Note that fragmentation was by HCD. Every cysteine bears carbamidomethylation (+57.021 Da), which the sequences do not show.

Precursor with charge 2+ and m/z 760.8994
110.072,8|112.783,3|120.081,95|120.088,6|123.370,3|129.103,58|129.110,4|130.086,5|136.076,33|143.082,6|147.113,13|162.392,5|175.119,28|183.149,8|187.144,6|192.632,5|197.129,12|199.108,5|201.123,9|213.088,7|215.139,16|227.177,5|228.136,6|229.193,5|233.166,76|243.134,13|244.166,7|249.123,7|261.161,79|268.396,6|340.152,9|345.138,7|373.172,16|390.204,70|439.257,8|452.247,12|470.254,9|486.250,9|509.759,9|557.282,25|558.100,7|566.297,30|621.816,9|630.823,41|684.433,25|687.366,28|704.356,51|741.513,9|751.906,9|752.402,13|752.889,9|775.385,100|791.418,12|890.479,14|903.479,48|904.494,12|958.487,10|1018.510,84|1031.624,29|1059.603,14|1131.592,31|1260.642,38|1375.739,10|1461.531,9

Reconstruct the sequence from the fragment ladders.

The neutral mass is 1519.784 Da for the 2+ precursor at m/z 760.8994.

y series (read from the C-terminus; start 19.018, water plus a proton):
y1 175.119: +156.101 = R
y? 470.254: +295.135 = a gap (residues unknown)
y? 557.282: +87.028 = S
y? 704.356: +147.074 = F
y? 775.385: +71.029 = A
y? 903.479: +128.094 = K
y? 1018.510: +115.031 = D
y? 1131.592: +113.082 = L/I
y? 1260.642: +129.050 = E
The whole peptide (MH+) lies 260.15 above the last y ion, matching a gap, perhaps F + L/I

b ions, from the N-terminus, starting at a proton (1.007):
b2 261.161: +260.154 = a gap, perhaps F + L/I
b3 390.204: +129.043 = E

The steps fix <gap 260.154>ELDKAFS<gap 295.135>R, where a mass stands for residues that they leave open. I and L are not distinguished.

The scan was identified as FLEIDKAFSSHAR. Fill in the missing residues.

260.154 = FL (calculated 260.152)
295.135 = SHA (calculated 295.128)
The peptide's calculated mass is 1519.778 Da.

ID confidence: very strong, 99%
Annotation:
110.072 imm(H)
120.081 imm(F)
175.119 y1
215.139 internal LE-28
233.166 a2
243.134 internal LE
261.161 b2
390.204 b3
452.247 y8^2
470.254 y4
509.759 y9^2
557.282 y5
566.297 y10^2
621.816 y11-18^2
630.823 y11^2
687.366 y12^2
704.356 y6
751.906 parent-18^2
752.402 parent-18^2 isotope
775.385 y7
903.479 y8
1018.510 y9
1131.592 y10
1260.642 y11